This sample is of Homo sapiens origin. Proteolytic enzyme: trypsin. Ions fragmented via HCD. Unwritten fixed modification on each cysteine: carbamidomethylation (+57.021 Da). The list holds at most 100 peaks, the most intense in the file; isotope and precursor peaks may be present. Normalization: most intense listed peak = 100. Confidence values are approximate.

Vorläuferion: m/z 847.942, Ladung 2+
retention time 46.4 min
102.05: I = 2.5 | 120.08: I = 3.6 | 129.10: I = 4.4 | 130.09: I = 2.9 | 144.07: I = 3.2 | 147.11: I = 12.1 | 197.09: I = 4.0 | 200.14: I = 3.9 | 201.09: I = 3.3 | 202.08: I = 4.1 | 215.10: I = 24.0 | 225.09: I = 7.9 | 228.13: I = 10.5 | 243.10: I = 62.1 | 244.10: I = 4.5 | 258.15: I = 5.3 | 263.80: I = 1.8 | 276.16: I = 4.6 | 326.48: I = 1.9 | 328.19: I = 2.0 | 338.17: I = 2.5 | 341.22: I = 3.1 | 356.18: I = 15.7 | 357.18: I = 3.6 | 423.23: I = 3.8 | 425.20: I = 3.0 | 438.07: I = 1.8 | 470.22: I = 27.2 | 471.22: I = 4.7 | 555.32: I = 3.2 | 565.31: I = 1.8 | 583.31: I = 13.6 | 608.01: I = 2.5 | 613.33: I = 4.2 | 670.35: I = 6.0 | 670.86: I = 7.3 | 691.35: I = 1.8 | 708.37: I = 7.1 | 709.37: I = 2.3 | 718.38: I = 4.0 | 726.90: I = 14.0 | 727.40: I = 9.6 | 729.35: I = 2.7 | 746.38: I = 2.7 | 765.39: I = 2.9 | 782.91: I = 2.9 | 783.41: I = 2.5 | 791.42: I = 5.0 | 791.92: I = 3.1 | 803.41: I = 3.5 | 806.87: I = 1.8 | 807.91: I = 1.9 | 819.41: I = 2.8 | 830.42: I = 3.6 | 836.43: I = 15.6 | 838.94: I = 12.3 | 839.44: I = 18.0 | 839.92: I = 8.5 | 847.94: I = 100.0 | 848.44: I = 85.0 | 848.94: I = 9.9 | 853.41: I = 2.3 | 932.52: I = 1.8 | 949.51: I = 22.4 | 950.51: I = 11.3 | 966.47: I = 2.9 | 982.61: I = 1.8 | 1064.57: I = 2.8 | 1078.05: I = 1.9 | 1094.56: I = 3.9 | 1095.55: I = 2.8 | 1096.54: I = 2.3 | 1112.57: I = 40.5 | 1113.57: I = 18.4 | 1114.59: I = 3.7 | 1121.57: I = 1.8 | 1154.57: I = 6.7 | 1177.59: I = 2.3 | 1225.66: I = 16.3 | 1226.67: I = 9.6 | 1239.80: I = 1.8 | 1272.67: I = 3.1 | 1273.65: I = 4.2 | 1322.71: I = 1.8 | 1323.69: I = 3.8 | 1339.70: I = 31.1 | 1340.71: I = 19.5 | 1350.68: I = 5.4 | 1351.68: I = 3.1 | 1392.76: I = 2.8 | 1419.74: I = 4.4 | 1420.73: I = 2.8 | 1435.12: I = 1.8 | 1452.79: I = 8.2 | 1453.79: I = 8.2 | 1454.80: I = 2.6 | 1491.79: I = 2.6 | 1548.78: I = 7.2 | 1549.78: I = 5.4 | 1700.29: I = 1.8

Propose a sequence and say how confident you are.
[Acetyl]-AEINLYLQREFEK - 99%

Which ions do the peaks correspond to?
147.11	y1 +K
276.16	y2 +E
423.23	y3 +F
708.37	y5 +RE
836.43	y6 +Q
949.51	y7 +L
1112.57	y8 +Y
1225.66	y9 +L
613.33	y9²⁺
1339.70	y10 +N
670.35	y10²⁺
1452.79	y11 +I
726.90	y11²⁺
791.42	y12²⁺ +E
243.10	b2 +[Acetyl]-AE
356.18	b3 +I
470.22	b4 +N
583.31	b5 +L
746.38	b6 +Y
1272.67	b10
1419.74	b11 +F
1548.78	b12 +E
129.10	y1-H2O
130.09	y1-NH3
258.15	y2-H2O
691.35	y5-NH3
819.41	y6-NH3
1094.56	y8-H2O
1095.55	y8-NH3
718.38	y11-NH3²⁺
782.91	y12-NH3²⁺
225.09	b2-H2O
338.17	b3-H2O
565.31	b5-H2O
729.35	b6-NH3
215.10	a2
328.19	a3
555.32	a5
838.94	parent-H2O²⁺
839.44	parent-NH3²⁺
847.94	parent²⁺
200.14	internal IN-CO
228.13	internal IN
341.22	internal INL
102.05	imm. E
120.08	imm. F
244.10	b2+i
670.86	y10²⁺+i
709.37	y5+i
727.40	y11²⁺+i
783.41	y12-NH3²⁺+i
791.92	y12²⁺+i
848.44	parent²⁺+i
848.94	parent²⁺+2i
950.51	y7+i
1096.54	y8-NH3+i
1113.57	y8+i
1226.67	y9+i
1340.71	y10+i
1420.73	b11+i
1453.79	y11+i
1454.80	y11+2i
1549.78	b12+i

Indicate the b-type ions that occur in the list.
b2, b3, b4, b5, b6, b10, b11 and b12.

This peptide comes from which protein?
Peptidyl-prolyl cis-trans isomerase FKBP7 (FKBP7, Q9Y680), residues 168 to 180.

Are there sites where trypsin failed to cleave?
1 left uncut: after R9.